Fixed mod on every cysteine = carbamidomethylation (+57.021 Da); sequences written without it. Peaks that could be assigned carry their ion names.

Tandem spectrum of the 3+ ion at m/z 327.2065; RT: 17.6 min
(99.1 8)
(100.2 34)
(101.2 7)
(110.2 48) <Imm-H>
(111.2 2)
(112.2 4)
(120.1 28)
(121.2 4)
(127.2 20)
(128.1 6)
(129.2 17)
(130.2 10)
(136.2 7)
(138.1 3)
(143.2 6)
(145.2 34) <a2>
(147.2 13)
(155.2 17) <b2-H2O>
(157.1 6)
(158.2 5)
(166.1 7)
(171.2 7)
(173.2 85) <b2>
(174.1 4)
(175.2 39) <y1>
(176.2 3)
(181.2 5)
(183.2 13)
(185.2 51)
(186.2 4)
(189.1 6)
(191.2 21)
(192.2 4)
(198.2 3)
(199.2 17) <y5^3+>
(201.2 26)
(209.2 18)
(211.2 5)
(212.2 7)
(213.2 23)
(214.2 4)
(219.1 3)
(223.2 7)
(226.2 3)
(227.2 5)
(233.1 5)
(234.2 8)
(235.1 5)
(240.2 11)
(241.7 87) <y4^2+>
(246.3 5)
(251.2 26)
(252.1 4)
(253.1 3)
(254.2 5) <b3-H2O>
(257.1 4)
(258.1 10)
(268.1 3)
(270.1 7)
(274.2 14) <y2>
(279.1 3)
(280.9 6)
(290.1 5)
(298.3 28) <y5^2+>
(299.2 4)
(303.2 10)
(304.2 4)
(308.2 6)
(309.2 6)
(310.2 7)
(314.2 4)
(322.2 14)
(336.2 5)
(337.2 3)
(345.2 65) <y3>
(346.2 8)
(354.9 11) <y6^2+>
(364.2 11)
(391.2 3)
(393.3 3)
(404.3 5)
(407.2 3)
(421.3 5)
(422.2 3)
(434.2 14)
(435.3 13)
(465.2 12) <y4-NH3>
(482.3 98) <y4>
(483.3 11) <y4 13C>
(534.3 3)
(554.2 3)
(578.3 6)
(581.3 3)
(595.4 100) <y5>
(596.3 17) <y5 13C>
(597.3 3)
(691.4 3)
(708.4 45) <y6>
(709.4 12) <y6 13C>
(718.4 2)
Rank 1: ATVILHAVR - 0.99
Theoretical neutral mass: 978.5974 Da
Mass error: +0.2 ppm
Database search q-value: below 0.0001
Protein's organism: Homo sapiens
Residues whose order the peaks leave open: A1-T2

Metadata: Sample from Homo sapiens. Protease: trypsin. For these measurements the instrument was Orbitrap Fusion Lumos and fragmentation was done by HCD. Expect fragment mass errors of up to 0.5 m/z.